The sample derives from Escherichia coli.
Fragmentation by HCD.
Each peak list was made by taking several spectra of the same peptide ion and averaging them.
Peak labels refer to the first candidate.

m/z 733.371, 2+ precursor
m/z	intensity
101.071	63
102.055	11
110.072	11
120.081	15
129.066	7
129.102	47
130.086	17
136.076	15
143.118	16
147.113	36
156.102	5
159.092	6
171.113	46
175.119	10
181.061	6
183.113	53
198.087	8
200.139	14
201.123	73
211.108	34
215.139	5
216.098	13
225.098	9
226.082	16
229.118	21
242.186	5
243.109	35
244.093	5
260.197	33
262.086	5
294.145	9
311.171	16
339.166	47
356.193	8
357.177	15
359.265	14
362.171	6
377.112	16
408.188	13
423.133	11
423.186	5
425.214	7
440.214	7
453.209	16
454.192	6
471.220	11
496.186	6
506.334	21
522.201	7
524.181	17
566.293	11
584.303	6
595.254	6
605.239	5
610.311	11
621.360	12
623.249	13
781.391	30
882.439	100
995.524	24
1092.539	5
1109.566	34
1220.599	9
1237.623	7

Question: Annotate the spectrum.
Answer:
m/z 147.113: y1
m/z 260.197: y2
m/z 359.265: y3
m/z 506.334: y4
m/z 621.360: y5
m/z 781.391: y6
m/z 882.439: y7
m/z 995.524: y8
m/z 1109.566: y9
m/z 1237.623: y10
m/z 229.118: b2
m/z 357.177: b3
m/z 471.220: b4
m/z 584.303: b5
m/z 129.102: y1-H2O
m/z 130.086: y1-NH3
m/z 242.186: y2-H2O
m/z 1092.539: y9-NH3
m/z 1220.599: y10-NH3
m/z 610.311: y10-H2O²⁺
m/z 211.108: b2-H2O
m/z 339.166: b3-H2O
m/z 453.209: b4-H2O
m/z 454.192: b4-NH3
m/z 566.293: b5-H2O
m/z 102.055: a1
m/z 201.123: a2
m/z 215.139: internal IT
m/z 243.109: internal QN
m/z 262.086: internal TC(+57.02)
m/z 356.193: internal QNI
m/z 362.171: internal DFV
m/z 377.112: internal TC(+57.02)D
m/z 423.133: internal C(+57.02)DF
m/z 522.201: internal C(+57.02)DFV
m/z 524.181: internal TC(+57.02)DF
m/z 101.071: immonium Q
m/z 120.081: immonium F

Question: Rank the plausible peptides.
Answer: EVQNITC(+57.02)DFVLK
P(correct): 99%
Runners-up: n/a